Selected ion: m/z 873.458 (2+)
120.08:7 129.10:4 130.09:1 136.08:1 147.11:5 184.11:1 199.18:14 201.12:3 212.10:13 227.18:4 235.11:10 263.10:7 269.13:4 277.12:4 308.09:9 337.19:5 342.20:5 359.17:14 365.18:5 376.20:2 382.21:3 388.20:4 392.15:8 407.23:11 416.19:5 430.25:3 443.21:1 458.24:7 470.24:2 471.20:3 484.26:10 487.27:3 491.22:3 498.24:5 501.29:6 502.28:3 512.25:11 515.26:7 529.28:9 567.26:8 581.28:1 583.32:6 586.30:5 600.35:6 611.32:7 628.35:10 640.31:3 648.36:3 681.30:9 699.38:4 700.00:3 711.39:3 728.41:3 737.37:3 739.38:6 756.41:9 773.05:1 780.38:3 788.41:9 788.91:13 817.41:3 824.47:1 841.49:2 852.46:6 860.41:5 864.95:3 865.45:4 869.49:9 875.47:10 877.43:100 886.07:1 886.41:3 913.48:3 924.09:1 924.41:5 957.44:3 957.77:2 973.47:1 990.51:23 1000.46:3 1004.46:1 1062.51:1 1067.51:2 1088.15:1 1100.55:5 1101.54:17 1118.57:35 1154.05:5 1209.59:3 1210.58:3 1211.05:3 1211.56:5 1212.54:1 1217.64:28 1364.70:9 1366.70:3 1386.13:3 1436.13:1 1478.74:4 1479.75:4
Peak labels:
147.11  y(1) +K
407.23  y(3) +PY
567.26  y(4) +C[Carbamidomethyl]
681.30  y(5) +N
877.43  y(7) +PV
990.51  y(8) +I
1118.57  y(9) +Q
1217.64  y(10) +V
1364.70  y(11) +F
1478.74  y(12) +N
788.41  y(13)^2+ +P
382.21  b(4)
529.28  b(5) +F
628.35  b(6) +V
756.41  b(7) +Q
869.49  b(8) +I
129.10  y(1)-18
130.09  y(1)-17
973.47  y(8)-17
1101.54  y(9)-17
365.18  b(4)-17
512.25  b(5)-17
611.32  b(6)-17
739.38  b(7)-17
852.46  b(8)-17
501.29  a(5)
600.35  a(6)
728.41  a(7)
841.49  a(8)
864.95  parent-17^2+
184.11  internal PN-28
212.10  internal PN
269.13  internal GPN
359.17  internal PNF
416.19  internal GPNF
458.24  internal PNFV
471.20  internal PVNC[Carbamidomethyl]
586.30  internal PNFVQ
699.38  internal PNFVQI
120.08  Imm-F
136.08  Imm-Y
788.91  y(13)^2+ 13C
865.45  parent-17^2+ 13C
1479.75  y(12) 13C
Candidate: LGPNFVQIPVNC[Carbamidomethyl]PYK (high)
Modified residues: carbamidomethylation on C12
Formula: C81H124N20O21S
Theoretical neutral mass: 1744.8971 Da
Share of listed intensity explained: 67%
Observed mass: 1744.901 Da

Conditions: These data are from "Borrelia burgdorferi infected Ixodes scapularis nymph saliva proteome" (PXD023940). Digestion: trypsin. The spectra were recorded on Q Exactive.